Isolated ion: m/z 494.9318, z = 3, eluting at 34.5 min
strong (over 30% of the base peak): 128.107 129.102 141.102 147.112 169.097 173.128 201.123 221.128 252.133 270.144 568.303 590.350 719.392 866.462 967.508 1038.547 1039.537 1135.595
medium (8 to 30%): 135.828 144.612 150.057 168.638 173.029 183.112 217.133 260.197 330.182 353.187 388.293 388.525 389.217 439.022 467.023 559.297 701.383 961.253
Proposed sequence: VTFPATFESDKIK
How sure: 0.99
Theoretical neutral mass: 1481.7766 Da; Bond coverage: 10 of 12; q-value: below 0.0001; Protein match: Cytochrome C oxidase Cbb3 (Fjoh_2540, A5FGU4); Protein positions: 77-89; Precursor neutral mass: 1481.774 Da; Order not fixed by the main ion series: V1-T2, S9-D10
Fragment ions:
y_1 +K	147.112
y_2 +I	260.197
y_3 +K	388.293
y_5 +SD	590.350
y_6 +E	719.392
y_7 +F	866.462
y_8 +T	967.508
y_9 +A	1038.547
y_10 +P	1135.595
y_10(2+)	568.303
b_2 +VT	201.123
y_1-H2O	129.102
y_6-H2O	701.383
y_10-H2O(2+)	559.297
b_2-H2O	183.112
b_3-H2O	330.182
a_2	173.128
int PA-CO	141.102
int PA	169.097
int PAT-H2O	252.133
int PAT	270.144

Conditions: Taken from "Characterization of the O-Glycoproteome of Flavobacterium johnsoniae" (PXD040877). Sample species: Flavobacterium johnsoniae UW101. Recorded for this sample: strain: UW101; extract: SDS-PAGE gel bands, trypsin digest. Protease used: trypsin. The peptides were measured on Orbitrap Fusion Lumos.